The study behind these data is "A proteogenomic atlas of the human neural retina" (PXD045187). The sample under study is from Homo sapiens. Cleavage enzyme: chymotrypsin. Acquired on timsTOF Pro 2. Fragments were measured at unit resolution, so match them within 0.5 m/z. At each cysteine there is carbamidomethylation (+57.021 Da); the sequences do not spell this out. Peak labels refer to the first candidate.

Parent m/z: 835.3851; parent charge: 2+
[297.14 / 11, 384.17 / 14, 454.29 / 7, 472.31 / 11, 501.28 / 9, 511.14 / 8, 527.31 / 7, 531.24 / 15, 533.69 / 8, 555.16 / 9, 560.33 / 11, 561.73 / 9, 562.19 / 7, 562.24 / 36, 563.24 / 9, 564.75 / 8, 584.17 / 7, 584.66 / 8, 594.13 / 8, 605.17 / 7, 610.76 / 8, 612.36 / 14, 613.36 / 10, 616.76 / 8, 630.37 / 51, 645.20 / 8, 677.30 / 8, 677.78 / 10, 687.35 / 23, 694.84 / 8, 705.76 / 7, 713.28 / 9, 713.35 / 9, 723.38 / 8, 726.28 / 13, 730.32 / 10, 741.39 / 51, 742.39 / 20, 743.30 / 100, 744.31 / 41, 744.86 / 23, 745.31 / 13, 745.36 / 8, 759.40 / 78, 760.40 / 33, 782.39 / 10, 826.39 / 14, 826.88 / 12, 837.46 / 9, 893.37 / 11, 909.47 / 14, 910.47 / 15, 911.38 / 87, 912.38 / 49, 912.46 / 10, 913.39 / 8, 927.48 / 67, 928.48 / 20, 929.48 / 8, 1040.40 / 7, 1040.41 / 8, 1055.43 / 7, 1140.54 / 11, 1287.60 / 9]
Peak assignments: 297.14 y2 +DY, 384.17 y3 +S, 531.24 y4 +F, 743.30 y6 +PD, 911.38 y8 +PA, 1040.41 y9 +E, 472.31 b4, 630.37 b6 +SA, 759.40 b7 +E, 927.48 b9 +PA, 687.35 b13++, 744.86 b14++ +D, 726.28 y6-NH3, 893.37 y8-H2O, 454.29 b4-H2O, 612.36 b6-H2O, 741.39 b7-H2O, 909.47 b9-H2O, 910.47 b9-NH3, 826.39 precursor-H2O++, 744.31 y6 M+1, 760.40 b7 M+1, 912.38 y8 M+1, 928.48 b9 M+1
Call: ETKLSAEPAPDFSDY
Confidence: 0.99
Mods: none
Molecular formula: C74H108N16O28
Calculated monoisotopic mass: 1668.7519 Da
Precursor error: +2.2 ppm
Intensity explained: 67%
Backbone bonds with an ion: 8 of 14
Neutral mass: 1668.756 Da
Residues the ladder does not order: E1-L4, S5-A6, P8-A9, P10-D11